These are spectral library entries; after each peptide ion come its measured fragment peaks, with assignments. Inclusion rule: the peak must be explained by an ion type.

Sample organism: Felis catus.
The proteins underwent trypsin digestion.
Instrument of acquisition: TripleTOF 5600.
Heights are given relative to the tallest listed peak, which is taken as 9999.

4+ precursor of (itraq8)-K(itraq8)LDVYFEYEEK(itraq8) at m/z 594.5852
102.055;931 [Imm-E] 136.075;9223 [Imm-Y] 277.119;990 [internal-FE] 293.113;634 [internal-EY] 305.212;1639 [intact tag] 451.317;4758 [y1] 562.350;873 [y2-18] 580.352;2832 [y2]
691.398;811 [y3-18] 709.393;770 [y3] 737.505;1418 [b1] 850.594;618 [b2] 965.623;9999 [b3] 1064.694;3757 [b4] 1227.746;3830 [b5] 1374.826;1110 [b6]
1503.851;2583 [b7]
P(correct): 99%

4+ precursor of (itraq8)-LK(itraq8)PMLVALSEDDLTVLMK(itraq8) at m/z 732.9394
418.298;9999 [b1] 425.805;3222 [b2^2] 582.348;8731 [y2] 645.929;4835 [b6^2] 695.437;5803 [y3] 850.584;2345 [b2] 1078.683;4612 [b4] 1191.769;5564 [b5]
1361.873;8381 [b7] 1921.081;5823 [b12]
P(correct): 99%

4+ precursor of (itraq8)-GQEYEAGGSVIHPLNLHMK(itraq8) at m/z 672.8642
102.055;1306 [Imm-E] 110.072;7123 [Imm-H] 136.077;9999 [Imm-Y] 305.211;1909 [intact tag] 325.189;2261 [internal-PLN] 362.232;2959 [b1] 438.271;994 [internal-PLNL] 451.314;6625 [y1]
462.293;743 [a2] 490.297;4770 [b2] 530.315;822 [y6^2] 578.847;1257 [y7^2] 582.354;4150 [y2] 591.336;2519 [a3] 619.335;9950 [b3] 719.420;3119 [y3]
782.399;3432 [b4] 889.522;811 [y14^2] 911.443;2425 [b5] 1156.679;2309 [y7] 1293.742;808 [y8]
P(correct): 99%